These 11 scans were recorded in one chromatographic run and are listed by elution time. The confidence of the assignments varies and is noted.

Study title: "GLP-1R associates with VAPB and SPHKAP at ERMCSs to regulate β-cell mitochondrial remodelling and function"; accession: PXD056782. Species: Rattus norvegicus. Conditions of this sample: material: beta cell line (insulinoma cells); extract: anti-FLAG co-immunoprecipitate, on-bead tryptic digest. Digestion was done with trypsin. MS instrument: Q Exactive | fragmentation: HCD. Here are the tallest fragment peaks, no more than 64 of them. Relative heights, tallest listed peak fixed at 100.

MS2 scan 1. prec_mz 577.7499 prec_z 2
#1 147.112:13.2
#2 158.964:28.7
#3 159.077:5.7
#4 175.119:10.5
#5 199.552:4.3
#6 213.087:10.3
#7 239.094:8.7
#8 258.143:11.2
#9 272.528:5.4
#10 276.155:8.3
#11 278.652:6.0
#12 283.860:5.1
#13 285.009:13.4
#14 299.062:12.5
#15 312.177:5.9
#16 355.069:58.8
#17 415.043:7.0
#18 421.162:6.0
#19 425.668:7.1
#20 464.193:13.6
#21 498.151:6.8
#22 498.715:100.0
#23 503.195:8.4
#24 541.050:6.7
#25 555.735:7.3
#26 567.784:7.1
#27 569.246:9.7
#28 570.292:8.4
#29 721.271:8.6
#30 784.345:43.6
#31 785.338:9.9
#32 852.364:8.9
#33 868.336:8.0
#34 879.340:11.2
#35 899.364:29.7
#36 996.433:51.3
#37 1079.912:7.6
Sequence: GTPDAGAASEEK plus a sodium ion in place of a proton (+21.982 Da), site not determined
Match probability: 40%
Measured neutral mass: 1153.485 Da
Assigned peaks:
mz,ion
147.11,y1
276.16,y2
784.35,y8
899.36,y9
996.43,y10
498.72,y10^2+
159.08,b2
879.34,b10
258.14,y2-H2O
569.25,precursor-NH3^2+
213.09,PD internal

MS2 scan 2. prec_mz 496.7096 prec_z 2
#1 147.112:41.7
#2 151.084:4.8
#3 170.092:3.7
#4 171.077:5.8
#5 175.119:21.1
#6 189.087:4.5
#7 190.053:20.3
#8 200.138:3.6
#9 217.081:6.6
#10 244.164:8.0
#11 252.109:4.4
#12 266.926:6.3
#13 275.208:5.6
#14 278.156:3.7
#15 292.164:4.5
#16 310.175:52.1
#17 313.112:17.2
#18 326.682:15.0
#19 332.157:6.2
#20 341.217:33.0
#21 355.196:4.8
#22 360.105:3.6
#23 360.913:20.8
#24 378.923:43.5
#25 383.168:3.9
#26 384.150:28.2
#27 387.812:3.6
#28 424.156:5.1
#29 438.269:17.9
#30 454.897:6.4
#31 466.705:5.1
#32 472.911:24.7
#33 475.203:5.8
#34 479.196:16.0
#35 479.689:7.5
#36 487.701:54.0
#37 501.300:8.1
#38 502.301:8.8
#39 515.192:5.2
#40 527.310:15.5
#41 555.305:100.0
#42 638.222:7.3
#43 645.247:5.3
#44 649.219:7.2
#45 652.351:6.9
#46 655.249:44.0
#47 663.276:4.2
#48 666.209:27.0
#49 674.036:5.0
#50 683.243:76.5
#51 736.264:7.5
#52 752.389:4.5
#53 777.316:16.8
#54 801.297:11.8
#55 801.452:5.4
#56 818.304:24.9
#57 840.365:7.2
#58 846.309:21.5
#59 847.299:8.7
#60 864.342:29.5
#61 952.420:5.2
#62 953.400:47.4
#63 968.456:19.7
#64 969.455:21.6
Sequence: QSNAMEYK with a sodium ion in place of a proton (+21.982 Da); the site is not settled
Match probability: 90%
Measured neutral mass: 991.405 Da
Assigned peaks:
mz,ion
147.11,y1
310.18,y2
663.28,y5
777.32,y6
864.34,y7
683.24,b6
846.31,b7
292.16,y2-H2O
313.11,b3-NH3
383.17,b4-H2O
384.15,b4-NH3
515.19,b5-NH3
666.21,b6-NH3
655.25,a6
818.30,a7
487.70,precursor-H2O^2+

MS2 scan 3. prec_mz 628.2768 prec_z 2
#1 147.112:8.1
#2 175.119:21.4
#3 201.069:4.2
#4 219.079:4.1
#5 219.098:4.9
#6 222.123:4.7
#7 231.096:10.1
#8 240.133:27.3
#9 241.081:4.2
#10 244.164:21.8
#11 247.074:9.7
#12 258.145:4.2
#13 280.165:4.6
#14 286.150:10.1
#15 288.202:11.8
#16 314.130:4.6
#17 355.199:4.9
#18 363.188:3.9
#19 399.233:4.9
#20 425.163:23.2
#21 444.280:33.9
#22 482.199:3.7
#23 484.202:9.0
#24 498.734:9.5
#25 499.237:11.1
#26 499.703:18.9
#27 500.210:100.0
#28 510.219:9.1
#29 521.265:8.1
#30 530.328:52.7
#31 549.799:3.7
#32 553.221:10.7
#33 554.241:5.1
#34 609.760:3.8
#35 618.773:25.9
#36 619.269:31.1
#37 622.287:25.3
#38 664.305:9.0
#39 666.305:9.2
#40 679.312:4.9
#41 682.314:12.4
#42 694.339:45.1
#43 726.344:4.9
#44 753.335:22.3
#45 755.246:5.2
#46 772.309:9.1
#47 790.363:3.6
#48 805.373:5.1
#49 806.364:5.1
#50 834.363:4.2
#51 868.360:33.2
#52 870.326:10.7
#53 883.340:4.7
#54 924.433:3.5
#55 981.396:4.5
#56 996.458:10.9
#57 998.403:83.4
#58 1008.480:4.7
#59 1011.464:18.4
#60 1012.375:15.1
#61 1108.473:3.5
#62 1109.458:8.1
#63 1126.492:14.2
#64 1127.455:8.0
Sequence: KEPEFDDEPK and a sodium ion in place of a proton (+21.982 Da), position not fixed by the fragments
Match probability: 90%
Measured neutral mass: 1254.539 Da
Assigned peaks:
mz,ion
147.11,y1
244.16,y2
510.22,y4
772.31,y6
998.40,y8
499.70,y8^2+
1127.46,y9
258.15,b2
355.20,b3
883.34,b7
1012.38,b8
1109.46,b9
981.40,y8-NH3
240.13,b2-H2O
619.27,precursor-H2O^2+
755.25,PEFDD[Cation:Na]E internal

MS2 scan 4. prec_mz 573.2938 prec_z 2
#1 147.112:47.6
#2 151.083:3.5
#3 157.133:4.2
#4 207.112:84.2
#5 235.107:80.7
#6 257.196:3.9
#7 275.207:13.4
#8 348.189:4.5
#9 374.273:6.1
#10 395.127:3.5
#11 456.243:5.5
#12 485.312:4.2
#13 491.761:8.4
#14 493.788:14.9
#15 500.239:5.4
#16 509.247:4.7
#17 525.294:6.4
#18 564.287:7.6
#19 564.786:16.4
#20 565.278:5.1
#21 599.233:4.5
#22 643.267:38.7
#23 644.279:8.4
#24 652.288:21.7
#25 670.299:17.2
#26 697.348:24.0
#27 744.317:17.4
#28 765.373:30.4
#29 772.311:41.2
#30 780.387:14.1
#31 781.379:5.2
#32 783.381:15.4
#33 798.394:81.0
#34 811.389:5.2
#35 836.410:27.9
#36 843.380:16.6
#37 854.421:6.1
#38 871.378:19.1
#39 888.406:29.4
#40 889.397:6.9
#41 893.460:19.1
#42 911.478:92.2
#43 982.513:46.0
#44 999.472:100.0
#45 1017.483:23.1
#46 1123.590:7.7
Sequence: YALTGDEVKK + a sodium ion in place of a proton (+21.982 Da) (site open)
Match probability: 90%
Measured neutral mass: 1144.573 Da
Assigned peaks:
mz,ion
147.11,y1
275.21,y2
374.27,y3
525.29,y4
697.35,y6
798.39,y7
911.48,y8
456.24,y8^2+
982.51,y9
491.76,y9^2+
235.11,b2
348.19,b3
772.31,b7
871.38,b8
999.47,b9
500.24,b9^2+
257.20,y2-H2O
780.39,y7-H2O
893.46,y8-H2O
207.11,a2
744.32,a7
843.38,a8
564.29,precursor-H2O^2+

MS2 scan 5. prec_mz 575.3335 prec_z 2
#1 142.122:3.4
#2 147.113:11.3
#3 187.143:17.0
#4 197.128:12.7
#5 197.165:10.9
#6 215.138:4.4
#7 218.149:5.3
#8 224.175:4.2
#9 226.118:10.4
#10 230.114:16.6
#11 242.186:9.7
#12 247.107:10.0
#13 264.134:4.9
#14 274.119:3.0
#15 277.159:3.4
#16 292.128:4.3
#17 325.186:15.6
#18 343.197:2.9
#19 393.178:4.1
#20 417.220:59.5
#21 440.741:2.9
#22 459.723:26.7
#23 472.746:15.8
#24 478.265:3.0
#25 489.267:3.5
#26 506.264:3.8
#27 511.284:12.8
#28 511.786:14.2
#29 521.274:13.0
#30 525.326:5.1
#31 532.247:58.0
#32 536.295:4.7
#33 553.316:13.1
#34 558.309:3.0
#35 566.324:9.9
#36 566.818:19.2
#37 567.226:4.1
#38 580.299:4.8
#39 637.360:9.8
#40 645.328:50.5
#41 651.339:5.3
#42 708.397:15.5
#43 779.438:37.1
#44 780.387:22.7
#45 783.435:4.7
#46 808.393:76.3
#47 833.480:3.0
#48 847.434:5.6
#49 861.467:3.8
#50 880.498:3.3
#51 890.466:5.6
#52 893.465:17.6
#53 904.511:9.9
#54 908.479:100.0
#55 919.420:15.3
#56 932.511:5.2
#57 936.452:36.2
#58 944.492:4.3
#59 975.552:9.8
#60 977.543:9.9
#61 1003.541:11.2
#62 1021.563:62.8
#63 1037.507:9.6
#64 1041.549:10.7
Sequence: unidentified
Measured neutral mass: 1148.652 Da

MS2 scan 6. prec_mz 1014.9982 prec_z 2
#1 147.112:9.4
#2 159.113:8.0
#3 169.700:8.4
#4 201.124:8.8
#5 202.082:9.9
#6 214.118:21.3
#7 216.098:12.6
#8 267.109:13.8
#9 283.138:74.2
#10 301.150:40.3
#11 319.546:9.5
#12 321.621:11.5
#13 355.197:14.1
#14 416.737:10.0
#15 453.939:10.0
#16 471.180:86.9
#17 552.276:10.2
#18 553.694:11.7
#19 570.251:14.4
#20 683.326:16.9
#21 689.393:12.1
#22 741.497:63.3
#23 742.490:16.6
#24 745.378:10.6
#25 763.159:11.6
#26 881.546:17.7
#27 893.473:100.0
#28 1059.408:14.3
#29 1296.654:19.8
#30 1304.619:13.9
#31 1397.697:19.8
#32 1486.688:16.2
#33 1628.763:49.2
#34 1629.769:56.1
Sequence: VNSVGSSTSSTQPLLVHEDA with an M+1 precursor
Match probability: 90%
Modifications: none
Intensity explained: 65%
Measured neutral mass: 2027.982 Da (M+1 peak)
Order taken from the database: V1-N2, G5-S7, S9-Q12, P13-L14, H17-A20
Assigned peaks:
mz,ion
471.18,y4
570.25,y5
683.33,y6
893.47,y8
1296.65,y12
1397.70,y13
1628.76,y16
214.12,b2
301.15,b3
283.14,b3-H2O
202.08,NS internal
267.11,HE internal
689.39,PLLVHE internal
1629.77,y16 isotope

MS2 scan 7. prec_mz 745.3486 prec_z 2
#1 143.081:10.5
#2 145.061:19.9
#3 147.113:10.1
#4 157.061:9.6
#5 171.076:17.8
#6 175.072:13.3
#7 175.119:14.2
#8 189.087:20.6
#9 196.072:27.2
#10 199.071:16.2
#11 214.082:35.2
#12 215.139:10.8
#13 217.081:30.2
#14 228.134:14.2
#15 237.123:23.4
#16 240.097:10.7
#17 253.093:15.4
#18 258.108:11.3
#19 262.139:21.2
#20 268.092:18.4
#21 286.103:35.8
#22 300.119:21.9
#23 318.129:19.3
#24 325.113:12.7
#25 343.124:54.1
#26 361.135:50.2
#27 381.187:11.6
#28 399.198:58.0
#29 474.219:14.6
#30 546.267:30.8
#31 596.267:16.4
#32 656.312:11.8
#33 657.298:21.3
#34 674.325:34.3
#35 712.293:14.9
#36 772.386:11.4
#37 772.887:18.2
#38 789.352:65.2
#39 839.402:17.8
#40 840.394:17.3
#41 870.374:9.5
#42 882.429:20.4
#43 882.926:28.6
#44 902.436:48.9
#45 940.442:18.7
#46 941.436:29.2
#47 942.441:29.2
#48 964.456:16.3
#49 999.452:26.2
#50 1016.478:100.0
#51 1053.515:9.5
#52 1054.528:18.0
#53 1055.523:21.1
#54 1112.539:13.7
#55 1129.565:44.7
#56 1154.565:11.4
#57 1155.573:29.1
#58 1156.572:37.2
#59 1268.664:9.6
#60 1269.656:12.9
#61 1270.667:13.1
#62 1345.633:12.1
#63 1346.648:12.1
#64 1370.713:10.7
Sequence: [Carbamyl]-TSELNLDQFHDK
Match probability: 90%
Modifications: carbamylation on the N-terminus
Intensity explained: 54%
Measured neutral mass: 1488.683 Da
Order taken from the database: S2-E3
Assigned peaks:
mz,ion
147.11,y1
262.14,y2
399.20,y3
546.27,y4
674.33,y5
789.35,y6
902.44,y7
1016.48,y8
1129.57,y9
1345.63,y11
145.06,b1
361.14,b3
474.22,b4
381.19,y3-H2O
656.31,y5-H2O
657.30,y5-NH3
999.45,y8-NH3
1112.54,y9-NH3
214.08,b2-H2O
343.12,b3-H2O
189.09,SE-CO internal
199.07,SE-H2O internal
217.08,SE internal
228.13,LN internal
253.09,HD internal
1346.65,y11 isotope

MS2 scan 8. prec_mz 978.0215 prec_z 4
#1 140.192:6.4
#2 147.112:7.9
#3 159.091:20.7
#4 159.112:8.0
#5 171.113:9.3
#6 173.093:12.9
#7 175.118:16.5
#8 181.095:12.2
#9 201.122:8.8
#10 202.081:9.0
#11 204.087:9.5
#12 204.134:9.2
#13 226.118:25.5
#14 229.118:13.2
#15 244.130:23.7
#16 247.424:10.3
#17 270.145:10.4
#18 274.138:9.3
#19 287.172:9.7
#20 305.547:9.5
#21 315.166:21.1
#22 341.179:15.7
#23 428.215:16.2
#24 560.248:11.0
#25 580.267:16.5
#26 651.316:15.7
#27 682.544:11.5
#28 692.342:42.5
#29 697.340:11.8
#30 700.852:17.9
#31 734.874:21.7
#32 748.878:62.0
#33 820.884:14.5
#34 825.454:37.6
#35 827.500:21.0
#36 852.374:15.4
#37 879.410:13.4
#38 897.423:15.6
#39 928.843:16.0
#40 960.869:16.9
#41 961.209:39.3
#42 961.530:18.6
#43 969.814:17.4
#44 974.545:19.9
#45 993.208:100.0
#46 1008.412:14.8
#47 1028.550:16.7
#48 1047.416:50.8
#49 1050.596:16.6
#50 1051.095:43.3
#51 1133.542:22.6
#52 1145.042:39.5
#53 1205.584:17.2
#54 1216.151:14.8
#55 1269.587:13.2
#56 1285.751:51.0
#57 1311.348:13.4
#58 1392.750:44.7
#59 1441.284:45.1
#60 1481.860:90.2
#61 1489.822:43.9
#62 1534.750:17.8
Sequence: ATAAPTAASSTPPPEGATTQPGVHN[Deamidated]LPVPTLFGTVKPTPK with an M+1 precursor
Match probability: 85%
Modifications: deamidation on N25
Intensity explained: 37%
Measured neutral mass: 3908.057 Da (M+1 peak)
Order taken from the database: A1-T2, P5-T11, P14-Q20, P21-L26, P27-V28, P29-F32, G33-P39
Assigned peaks:
mz,ion
147.11,y1
827.50,y8
1285.75,y12
1481.86,y14
1050.60,y20^2+
1392.75,y27^2+
928.84,y27^3+
1441.28,y28^2+
1489.82,y29^2+
173.09,b2
244.13,b3
315.17,b4
226.12,b3-H2O
1205.58,b26-NH3^2+
287.17,a4
270.15,APT internal
274.14,ATT internal
428.22,TTQP internal
1051.10,y20^2+ isotope

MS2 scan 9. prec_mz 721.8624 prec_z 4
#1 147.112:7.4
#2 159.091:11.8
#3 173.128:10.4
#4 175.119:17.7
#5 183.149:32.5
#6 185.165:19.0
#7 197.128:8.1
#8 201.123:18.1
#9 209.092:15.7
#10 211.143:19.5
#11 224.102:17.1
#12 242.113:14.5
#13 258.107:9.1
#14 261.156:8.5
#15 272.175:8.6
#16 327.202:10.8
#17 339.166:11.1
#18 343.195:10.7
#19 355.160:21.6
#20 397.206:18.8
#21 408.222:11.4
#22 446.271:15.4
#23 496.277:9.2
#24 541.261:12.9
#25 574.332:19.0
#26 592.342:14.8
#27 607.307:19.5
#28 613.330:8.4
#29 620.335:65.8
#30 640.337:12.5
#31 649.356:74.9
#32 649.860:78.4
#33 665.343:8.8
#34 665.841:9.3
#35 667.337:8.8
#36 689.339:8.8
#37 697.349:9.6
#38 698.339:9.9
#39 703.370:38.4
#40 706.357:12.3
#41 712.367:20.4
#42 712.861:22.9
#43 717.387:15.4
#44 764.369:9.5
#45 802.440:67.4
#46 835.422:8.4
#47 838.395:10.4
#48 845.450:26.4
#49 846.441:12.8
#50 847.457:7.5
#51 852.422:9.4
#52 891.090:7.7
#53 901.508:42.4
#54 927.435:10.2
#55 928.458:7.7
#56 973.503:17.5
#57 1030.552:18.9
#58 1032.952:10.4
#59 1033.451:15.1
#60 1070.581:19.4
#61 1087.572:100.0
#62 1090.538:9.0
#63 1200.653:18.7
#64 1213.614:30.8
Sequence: VIAQYHAVMSDHHTSEEELLAIFNK with an M+2 precursor
Match probability: 50%
Measured neutral mass: 2883.420 Da (M+2 peak)
Assigned peaks:
mz,ion
147.11,y1
261.16,y2
408.22,y3
592.34,y5
928.46,y24^3+
712.37,b6
1032.95,b18^2+
764.37,b20^3+
185.17,a2
1033.45,b18^2+ isotope

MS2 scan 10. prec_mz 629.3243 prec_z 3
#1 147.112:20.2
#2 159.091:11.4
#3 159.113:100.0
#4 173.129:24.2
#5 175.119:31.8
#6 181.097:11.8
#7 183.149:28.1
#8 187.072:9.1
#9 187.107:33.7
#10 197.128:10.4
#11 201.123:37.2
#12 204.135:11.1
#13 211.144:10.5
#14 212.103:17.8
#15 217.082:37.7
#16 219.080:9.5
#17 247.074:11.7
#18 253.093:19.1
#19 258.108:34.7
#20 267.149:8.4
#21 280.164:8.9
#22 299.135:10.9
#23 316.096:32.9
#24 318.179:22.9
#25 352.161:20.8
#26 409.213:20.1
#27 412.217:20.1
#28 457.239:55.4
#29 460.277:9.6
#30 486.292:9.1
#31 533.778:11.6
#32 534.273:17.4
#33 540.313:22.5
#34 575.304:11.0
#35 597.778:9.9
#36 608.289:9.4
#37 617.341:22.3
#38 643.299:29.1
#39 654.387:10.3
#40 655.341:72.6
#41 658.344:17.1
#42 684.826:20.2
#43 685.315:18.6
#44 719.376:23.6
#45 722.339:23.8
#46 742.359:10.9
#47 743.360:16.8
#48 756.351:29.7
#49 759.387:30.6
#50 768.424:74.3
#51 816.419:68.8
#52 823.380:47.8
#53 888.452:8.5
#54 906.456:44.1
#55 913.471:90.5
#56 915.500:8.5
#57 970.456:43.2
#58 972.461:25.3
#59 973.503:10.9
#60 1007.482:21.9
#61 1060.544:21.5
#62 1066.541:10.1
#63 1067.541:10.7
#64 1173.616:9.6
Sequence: DLKPSNIFFTM[Oxidation]DDVVK with an M+1 precursor
Match probability: 90%
Modifications: oxidation on M11
Intensity explained: 33%
Measured neutral mass: 1884.951 Da (M+1 peak)
Order taken from the database: D1-N6
Assigned peaks:
mz,ion
147.11,y1
173.13,y3^2+
460.28,y4
575.30,y5
722.34,y6
823.38,y7
970.46,y8
655.34,b6
768.42,b7
915.50,b8
658.34,y6-CH4SO
759.39,y7-CH4SO
906.46,y8-CH4SO
756.35,y13-NH3^2+
201.12,a2
299.14,PSN internal
412.22,PSNI internal

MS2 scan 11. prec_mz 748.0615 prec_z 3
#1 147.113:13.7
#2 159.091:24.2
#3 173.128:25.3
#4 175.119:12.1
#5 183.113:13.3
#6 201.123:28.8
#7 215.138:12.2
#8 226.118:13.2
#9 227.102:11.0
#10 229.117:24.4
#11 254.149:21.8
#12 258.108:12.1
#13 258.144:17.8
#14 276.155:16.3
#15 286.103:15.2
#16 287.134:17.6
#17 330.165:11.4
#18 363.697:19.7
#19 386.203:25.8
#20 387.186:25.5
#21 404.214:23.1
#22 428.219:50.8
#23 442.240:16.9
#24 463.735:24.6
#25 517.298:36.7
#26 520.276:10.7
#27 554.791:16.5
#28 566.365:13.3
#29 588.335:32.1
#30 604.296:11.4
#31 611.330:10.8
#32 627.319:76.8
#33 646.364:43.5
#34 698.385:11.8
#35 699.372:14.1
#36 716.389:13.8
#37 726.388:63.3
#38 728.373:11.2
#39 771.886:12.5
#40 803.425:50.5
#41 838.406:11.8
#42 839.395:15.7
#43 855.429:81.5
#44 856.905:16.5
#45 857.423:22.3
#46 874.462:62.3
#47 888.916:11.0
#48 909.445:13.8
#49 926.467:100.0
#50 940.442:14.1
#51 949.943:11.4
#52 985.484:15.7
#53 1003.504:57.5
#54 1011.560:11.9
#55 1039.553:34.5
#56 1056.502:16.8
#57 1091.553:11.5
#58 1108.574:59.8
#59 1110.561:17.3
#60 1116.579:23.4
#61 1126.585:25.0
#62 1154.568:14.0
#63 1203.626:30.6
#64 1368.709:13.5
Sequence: [Carbamyl]-RLEGQVEALSLEASQALQEK
Match probability: 80%
Measured neutral mass: 2241.163 Da
Assigned peaks:
mz,ion
147.11,y1
276.16,y2
404.21,y3
517.30,y4
588.34,y5
716.39,y6
803.43,y7
874.46,y8
1003.50,y9
1116.58,y10
1203.63,y11
442.24,b3
627.32,b5
726.39,b6
363.70,b6^2+
855.43,b7
428.22,b7^2+
926.47,b8
463.74,b8^2+
1039.55,b9
520.28,b9^2+
1126.59,b10
1368.71,b12
258.14,y2-H2O
386.20,y3-H2O
387.19,y3-NH3
698.39,y6-H2O
699.37,y6-NH3
985.48,y9-H2O
838.41,b7-NH3
909.45,b8-NH3
1108.57,b10-H2O
554.79,b10-H2O^2+
611.33,b11-H2O^2+
1011.56,a9
173.13,LS-CO internal
183.11,LS-H2O internal
201.12,LS internal
229.12,VE internal
258.11,QE internal
287.13,ASQ internal
330.17,SLE internal